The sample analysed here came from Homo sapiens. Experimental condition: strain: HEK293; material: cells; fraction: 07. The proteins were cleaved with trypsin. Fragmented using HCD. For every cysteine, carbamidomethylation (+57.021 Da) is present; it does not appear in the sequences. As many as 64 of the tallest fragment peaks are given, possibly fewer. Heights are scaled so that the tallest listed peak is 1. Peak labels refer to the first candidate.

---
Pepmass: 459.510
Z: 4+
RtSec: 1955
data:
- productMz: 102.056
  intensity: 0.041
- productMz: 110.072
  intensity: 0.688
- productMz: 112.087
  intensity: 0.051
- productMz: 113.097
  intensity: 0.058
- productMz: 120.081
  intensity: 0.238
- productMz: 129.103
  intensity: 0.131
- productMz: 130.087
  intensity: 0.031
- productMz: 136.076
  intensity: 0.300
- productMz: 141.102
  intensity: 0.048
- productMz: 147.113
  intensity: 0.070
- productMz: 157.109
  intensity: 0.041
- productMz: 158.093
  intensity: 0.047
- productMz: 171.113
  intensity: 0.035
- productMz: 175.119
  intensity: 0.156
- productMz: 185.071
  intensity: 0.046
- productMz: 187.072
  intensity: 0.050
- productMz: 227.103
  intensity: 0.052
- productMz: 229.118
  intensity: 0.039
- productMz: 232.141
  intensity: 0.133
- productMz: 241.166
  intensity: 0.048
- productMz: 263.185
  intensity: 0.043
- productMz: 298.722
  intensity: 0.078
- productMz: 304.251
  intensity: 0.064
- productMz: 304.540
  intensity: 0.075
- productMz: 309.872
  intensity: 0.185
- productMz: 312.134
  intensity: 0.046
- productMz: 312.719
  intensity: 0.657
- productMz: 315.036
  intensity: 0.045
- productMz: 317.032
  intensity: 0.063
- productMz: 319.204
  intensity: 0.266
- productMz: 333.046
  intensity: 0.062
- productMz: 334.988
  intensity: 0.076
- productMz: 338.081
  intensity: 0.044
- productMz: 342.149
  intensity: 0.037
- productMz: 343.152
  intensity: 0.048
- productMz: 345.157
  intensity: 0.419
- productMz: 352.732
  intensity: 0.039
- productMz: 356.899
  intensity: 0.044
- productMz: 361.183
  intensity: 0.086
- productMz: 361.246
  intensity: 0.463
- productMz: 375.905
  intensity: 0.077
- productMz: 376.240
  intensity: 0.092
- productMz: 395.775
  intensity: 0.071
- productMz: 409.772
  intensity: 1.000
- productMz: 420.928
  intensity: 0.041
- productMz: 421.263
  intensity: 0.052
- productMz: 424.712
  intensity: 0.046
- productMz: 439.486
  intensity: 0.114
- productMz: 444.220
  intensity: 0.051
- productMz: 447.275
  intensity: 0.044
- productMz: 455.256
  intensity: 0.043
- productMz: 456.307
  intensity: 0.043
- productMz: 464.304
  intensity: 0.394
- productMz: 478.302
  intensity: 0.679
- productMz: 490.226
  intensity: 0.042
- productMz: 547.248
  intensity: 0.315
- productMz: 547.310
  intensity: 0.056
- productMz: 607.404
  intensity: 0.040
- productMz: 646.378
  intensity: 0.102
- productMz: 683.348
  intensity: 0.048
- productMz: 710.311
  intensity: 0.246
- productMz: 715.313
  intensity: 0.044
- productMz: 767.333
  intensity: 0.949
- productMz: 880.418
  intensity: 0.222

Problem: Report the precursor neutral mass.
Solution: That works out to 1834.011 Da: (m/z − 1.00728) × 4.

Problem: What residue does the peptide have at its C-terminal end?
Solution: Arginine, written R.

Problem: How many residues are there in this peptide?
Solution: Peptide length = 16 residues.

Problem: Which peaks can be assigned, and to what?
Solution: 175.119 y1, 232.141 y2, 361.183 y3, 490.226 y4, 547.248 y5, 710.311 y6, 767.333 y7, 880.418 y8, 157.109 b2(2+), 263.185 b4(2+), 312.719 b5(2+), 361.246 b6(2+), 241.166 b6(3+), 409.772 b7(2+), 478.302 b8(2+), 319.204 b8(3+), 356.899 b9(3+), 375.905 b10(3+), 158.093 y1-NH3, 607.404 b5-NH3, 352.732 b6-NH3(2+), 171.113 int LG, 187.072 int GE, 102.056 E immonium, 110.072 H immonium, 112.087 R-NH3 immonium, 136.076 Y immonium, 376.240 b10(3+)+i

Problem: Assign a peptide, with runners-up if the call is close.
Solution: RRIVVPPHLGYGEEGR 0.99

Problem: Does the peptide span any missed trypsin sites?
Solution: 2 skipped, after R1 and R2.

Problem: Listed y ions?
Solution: y1, y2, y3, y4, y5, y6, y7 and y8.

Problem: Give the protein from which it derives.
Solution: Peptidyl-prolyl cis-trans isomerase FKBP9 (FKBP9, O95302), residues 331 to 346.

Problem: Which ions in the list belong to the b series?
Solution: b2, b4, b5, b6, b7, b8, b9 and b10.